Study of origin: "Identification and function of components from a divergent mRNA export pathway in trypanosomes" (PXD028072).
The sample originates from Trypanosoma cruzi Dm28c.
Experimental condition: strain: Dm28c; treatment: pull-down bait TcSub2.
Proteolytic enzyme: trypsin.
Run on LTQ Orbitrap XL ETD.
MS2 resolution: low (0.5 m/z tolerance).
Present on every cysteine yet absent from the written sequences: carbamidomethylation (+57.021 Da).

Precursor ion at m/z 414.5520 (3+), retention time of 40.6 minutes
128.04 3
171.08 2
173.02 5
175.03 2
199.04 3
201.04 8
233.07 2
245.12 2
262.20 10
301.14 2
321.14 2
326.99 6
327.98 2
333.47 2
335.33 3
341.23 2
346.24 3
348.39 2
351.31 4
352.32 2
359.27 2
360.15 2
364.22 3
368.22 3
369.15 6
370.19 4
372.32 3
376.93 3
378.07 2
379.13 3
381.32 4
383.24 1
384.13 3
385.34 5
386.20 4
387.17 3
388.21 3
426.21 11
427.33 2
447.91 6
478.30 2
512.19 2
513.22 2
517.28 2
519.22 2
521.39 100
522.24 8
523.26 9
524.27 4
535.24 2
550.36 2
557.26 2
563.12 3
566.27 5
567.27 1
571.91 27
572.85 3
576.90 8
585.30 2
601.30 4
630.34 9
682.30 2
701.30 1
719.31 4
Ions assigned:
  426.21 y4
  523.26 y5 +P
  262.20 y5²⁺
  521.39 y9²⁺
  571.91 y10²⁺ +T
  201.04 b2 +VT
  719.31 b6
  360.15 b6²⁺
  173.02 a2
  427.33 y4 M+1
  524.27 y5 M+1
Ranked matches:
  VTFSHFPPGPR | high
Molecular formula: C59H84N16O14
Calculated mass: 1240.6353 Da
Precursor mass error: -0.9 ppm
Matched intensity: 53%
Cleavages seen: 4 of 10
From protein: RRM domain-containing protein (TCDM_04393, V5BL51)
Position in protein: 454-464
Precursor neutral mass: 1240.634 Da
Order not shown by the fragments: F3-F6, P8-R11